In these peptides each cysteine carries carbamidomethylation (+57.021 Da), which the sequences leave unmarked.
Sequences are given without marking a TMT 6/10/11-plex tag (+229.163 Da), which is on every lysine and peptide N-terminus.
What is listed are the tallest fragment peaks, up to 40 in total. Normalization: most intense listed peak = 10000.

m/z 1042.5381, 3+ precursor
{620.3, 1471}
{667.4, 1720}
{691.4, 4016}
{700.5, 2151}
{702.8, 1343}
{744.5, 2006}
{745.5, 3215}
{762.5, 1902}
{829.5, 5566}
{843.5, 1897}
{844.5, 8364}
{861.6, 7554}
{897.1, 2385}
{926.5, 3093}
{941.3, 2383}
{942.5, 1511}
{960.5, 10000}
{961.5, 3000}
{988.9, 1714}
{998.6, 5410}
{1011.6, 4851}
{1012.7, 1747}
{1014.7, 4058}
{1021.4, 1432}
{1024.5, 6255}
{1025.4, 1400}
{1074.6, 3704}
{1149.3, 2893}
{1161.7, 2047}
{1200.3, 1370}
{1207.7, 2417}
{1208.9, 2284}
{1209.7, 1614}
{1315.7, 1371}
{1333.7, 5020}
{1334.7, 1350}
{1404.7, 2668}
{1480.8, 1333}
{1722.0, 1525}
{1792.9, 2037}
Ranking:
* LQTQEPLPAGSEQLAN[+0.9840]GSNPTAAEDK	fairly high
Molecular formula: C127[13C]8H219N33[15N]2O49 | Mass error: -0.2 ppm | Bonds covered: 13 of 25 | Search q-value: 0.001 | Protein: Retinal-specific phospholipid-transporting ATPase ABCA4 (Abca4, O35600) | Protein's organism: Mus musculus | Precursor neutral mass: 3124.592 Da | Order not fixed by the main ion series: L1-Q4, L7-A9, G10-E12, Q13-L14, N16-G17, P20-T21, E24-K26
Assigned peaks:
620.3 → y3
667.4 → y11(2+)
691.4 → y4
700.5 → b4
744.5 → y5-H2O
745.5 → y5-NH3
762.5 → y5
829.5 → b5
861.6 → b14(2+)
897.1 → b15(2+)
926.5 → b6
942.5 → y7-H2O
960.5 → y7
961.5 → y7 iso1
1011.6 → a7
1074.6 → y8
1149.3 → y21(2+)
1161.7 → y9
1207.7 → b9
1208.9 → b9 iso1
1315.7 → y11-H2O
1333.7 → y11
1404.7 → y12
1480.8 → b12
1722.0 → b14
1792.9 → b15

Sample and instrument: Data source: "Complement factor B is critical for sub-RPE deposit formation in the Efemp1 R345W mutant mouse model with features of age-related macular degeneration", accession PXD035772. The sample derives from Mus musculus. The study tests whether alternative complement pathway factor B (Cfb) is needed for sub-RPE deposit formation in Efemp1 R345W knock-in mice, a model with features of age-related macular degeneration. Eye proteomes from aged mice of different genotypes were compared by TMT11 multiplexed quantitative proteomics. All runs are fractions of one pooled labelled sample. Cleavage enzyme: trypsin. The measurements used Orbitrap Fusion Lumos as the mass spectrometer and CID for fragmentation. Expect fragment mass errors of up to 0.5 m/z.